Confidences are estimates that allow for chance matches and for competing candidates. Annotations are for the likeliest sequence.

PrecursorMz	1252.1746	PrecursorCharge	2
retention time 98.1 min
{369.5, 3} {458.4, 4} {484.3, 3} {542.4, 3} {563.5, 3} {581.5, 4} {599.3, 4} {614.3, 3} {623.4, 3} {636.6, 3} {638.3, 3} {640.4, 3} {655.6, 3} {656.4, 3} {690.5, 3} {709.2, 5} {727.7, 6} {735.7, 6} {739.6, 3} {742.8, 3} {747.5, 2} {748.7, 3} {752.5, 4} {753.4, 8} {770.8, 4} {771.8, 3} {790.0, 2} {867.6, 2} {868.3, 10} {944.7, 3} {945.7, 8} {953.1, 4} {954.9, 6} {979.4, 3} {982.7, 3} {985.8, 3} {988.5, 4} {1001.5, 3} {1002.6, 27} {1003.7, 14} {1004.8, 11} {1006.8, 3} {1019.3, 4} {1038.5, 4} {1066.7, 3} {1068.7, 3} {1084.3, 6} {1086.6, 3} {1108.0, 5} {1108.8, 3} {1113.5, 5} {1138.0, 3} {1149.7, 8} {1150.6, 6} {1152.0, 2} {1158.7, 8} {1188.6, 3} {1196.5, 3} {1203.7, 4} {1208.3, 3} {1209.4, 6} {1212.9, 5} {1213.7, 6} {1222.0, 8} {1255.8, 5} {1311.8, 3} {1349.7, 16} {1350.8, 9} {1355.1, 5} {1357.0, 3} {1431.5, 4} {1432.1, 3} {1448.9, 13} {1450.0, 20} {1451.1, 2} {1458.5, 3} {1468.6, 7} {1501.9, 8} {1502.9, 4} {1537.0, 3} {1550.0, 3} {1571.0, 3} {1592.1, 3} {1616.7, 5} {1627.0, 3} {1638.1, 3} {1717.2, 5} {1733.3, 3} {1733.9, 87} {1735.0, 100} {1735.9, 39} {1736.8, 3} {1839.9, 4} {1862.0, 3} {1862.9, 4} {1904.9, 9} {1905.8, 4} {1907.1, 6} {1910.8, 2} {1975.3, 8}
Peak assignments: y6 690.5, y7 +G 747.5, y9 +PT 945.7, y10 +G 1002.6, y11 +F 1149.7, y13 +VT 1349.7, y14 +V 1448.9, y17 +PGM 1733.9, y18 +K[Carbamyl] 1904.9, y18 2+ 953.1, b6 599.3, b14 1501.9, b6-H2O 581.5, b7-H2O 752.5, b7-NH3 753.4, b10-NH3 1038.5, y10 M+1 1003.7, y11 M+1 1150.6, y13 M+1 1350.8, b14 M+1 1502.9, y17 M+1 1735.0, y18 M+1 1905.8
Candidate sequences:
- VETGVIK[Carbamyl]PGMVVTFGPTGLTTEVK, fairly confident, 85%
- none of these, doubtful, 15%
Modifications: carbamylation on K7 | Theoretical neutral mass: 2502.3404 Da | Precursor error: -2.3 ppm | Backbone bonds with an ion: 9 of 23 | Stretches of unproven order: V1-I6, P8-M10, V12-T13, P16-T17, L19-K24

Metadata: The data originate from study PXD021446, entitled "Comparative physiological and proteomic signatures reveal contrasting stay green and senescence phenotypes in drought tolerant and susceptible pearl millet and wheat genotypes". The study's record names Triticum aestivum and [Pennisetum] glaucum subsp. monodii. Comparative physiological and proteomic study of drought stress responses in drought-tolerant and susceptible genotypes of pearl millet (843-22B, ICTP8203) and wheat (White Fife, TRI 5630). Roots, leaves and seeds were collected from well-watered control and drought-stressed plants with four biological replicates per condition to define stay-green and senescence proteome signatures. Sample details: extract: total protein, SDS-PAGE pre-fractionated, in-gel tryptic digest. Digested with trypsin. Fragment spectra were generated by CID and measured on LTQ Orbitrap Elite. Fragments were measured at unit resolution, so match them within 0.5 m/z.